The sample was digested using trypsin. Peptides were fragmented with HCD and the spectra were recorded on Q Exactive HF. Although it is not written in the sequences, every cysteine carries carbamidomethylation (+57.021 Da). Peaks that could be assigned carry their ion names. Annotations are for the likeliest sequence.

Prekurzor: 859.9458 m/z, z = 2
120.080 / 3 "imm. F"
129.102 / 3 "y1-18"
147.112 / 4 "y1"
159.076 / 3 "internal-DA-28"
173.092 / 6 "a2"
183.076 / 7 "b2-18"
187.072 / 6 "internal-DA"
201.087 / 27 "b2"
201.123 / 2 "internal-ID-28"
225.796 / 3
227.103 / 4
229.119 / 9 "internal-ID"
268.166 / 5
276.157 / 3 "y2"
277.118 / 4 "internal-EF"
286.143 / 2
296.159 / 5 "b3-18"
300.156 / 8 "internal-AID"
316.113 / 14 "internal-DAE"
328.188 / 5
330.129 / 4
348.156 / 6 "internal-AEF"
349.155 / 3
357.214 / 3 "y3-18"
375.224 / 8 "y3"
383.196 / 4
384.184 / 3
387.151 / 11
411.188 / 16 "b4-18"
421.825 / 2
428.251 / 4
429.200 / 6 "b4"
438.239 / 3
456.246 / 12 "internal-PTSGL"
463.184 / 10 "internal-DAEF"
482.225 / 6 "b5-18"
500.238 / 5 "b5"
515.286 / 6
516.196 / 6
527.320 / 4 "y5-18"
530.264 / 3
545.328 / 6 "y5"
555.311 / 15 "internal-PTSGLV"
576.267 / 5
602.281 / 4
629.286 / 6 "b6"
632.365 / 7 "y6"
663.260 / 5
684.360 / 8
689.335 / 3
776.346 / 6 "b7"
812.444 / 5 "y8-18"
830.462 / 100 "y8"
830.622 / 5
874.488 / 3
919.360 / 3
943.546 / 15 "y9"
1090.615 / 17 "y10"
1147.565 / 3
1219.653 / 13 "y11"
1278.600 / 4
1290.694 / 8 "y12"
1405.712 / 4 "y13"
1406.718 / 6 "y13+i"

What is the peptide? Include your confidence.
EAIDAEFIPTSGLVEK
Conf.: confident

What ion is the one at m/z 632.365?
mz=632.365; ion=y6; description=the last 6 residues (SGLVEK), charge 1+

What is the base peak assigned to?
m/z 830.462 is y8: the last 8 residues (PTSGLVEK), charge 1+.